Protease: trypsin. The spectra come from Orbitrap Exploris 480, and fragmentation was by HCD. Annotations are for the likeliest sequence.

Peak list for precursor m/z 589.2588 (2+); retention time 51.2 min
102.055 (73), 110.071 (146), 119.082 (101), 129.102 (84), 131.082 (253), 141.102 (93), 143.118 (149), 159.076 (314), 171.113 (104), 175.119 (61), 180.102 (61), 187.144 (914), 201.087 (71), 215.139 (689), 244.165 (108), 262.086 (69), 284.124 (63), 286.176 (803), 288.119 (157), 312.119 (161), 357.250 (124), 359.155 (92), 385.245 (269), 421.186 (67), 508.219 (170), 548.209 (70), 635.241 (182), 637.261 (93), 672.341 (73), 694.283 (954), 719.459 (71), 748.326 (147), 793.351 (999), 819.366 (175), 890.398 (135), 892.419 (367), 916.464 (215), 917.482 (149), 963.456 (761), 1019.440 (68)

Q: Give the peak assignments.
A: b(2) at 159.076 | a(2) at 131.082 | y(6) at 635.241 | y(8) at 819.366 | b(3) at 288.119 | y(7) at 748.326 | immonium H at 110.071 | y(9) at 890.398 | b(4) at 359.155 | immonium E at 102.055 | y(5) at 548.209 | y(10) at 1019.440

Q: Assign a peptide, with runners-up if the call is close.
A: SAEAALSGHYDG
Confidence in the match: 99%